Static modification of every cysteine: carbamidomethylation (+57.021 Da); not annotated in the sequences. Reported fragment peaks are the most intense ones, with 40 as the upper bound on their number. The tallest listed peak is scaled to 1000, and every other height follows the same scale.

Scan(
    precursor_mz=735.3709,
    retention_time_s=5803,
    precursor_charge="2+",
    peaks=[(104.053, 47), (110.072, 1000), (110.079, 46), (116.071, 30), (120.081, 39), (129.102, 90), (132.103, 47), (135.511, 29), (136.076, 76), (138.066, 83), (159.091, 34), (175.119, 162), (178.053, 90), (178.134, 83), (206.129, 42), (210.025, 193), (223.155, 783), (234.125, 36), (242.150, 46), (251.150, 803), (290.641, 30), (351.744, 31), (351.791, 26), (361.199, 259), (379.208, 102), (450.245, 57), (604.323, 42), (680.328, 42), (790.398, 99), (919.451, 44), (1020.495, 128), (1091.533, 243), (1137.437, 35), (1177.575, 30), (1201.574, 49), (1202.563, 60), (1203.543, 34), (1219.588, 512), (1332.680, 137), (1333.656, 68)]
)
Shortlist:
1) HLQATEWMQAVR, almost certain
Mods: none; Formula: C64H100N20O18S; Theoretical neutral mass: 1468.7245 Da; Mass error: +1.9 ppm; Share of listed intensity explained: 80%; Backbone bonds with an ion: 8 of 11; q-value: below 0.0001; From protein: Uncharacterized protein (LtaPh_0305800, A0A640K7D3); Protein positions: 233-244; Protein's organism: Leishmania tarentolae; Measured neutral mass: 1468.727 Da
Fragment ions: 175.119 (y1); 604.323 (y5); 790.398 (y6); 919.451 (y7); 1020.495 (y8); 1091.533 (y9); 1219.588 (y10); 1332.680 (y11); 251.150 (b2); 379.208 (b3); 450.245 (b4); 680.328 (b6); 1201.574 (y10-H2O); 1202.563 (y10-NH3); 361.199 (b3-H2O); 223.155 (a2); 242.150 (internal LQ); 104.053 (immonium M); 110.072 (immonium H); 159.091 (immonium W)

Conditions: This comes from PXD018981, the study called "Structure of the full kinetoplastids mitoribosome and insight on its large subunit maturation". Organisms in this study: Leishmania tarentolae and Trypanosoma cruzi cruzi. The digesting enzyme was trypsin. Spectra were acquired by HCD fragmentation; the instrument was Q Exactive.